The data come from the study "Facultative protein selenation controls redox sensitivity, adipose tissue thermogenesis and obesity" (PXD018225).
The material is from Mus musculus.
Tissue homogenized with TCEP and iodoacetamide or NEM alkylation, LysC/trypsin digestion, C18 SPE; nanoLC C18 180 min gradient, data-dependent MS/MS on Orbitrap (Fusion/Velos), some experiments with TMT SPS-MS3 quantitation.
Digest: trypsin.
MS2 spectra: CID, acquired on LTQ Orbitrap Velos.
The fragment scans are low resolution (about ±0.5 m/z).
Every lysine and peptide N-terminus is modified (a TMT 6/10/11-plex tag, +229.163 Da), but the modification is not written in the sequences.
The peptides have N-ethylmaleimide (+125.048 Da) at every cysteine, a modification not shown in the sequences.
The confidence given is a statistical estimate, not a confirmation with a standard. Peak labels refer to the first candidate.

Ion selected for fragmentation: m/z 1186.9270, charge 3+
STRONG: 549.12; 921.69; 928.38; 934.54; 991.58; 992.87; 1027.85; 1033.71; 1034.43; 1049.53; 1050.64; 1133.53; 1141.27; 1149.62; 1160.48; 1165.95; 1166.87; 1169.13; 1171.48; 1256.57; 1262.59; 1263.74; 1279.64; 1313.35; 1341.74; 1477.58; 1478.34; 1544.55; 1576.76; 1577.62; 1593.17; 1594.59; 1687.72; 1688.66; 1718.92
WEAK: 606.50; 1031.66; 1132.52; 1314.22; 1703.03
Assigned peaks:
606.50	y3 +MVK
934.54	y6 +NVD
1049.53	y7 +D
1576.76	y11
921.69	y13^2 +HQ
1256.57	y20^2
1262.59	b10
928.38	b16^2
1027.85	b18^2 +QA
1141.27	b19^2 +C
1477.58	b25^2
1687.72	y12-NH3
1478.34	y24-H2O^2
1132.52	b19-H2O^2
1313.35	y21^2 or b22^2
1050.64	y7+i
1577.62	y11+i
1688.66	y12-NH3+i
Top hit: GADINYANVDGLTALHQACIDDNVDMVK (confidence 90%)
Molecular formula: C147[13C]8H246N38[15N]2O51S2; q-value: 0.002; Source protein: Protein phosphatase 1 regulatory subunit 12A (Ppp1r12a, Q9DBR7); Taxon: Mus musculus; Residues the ladder does not order: G1-N8, V9-D10, G11-L15, I20-D21, N23-D25, M26-K28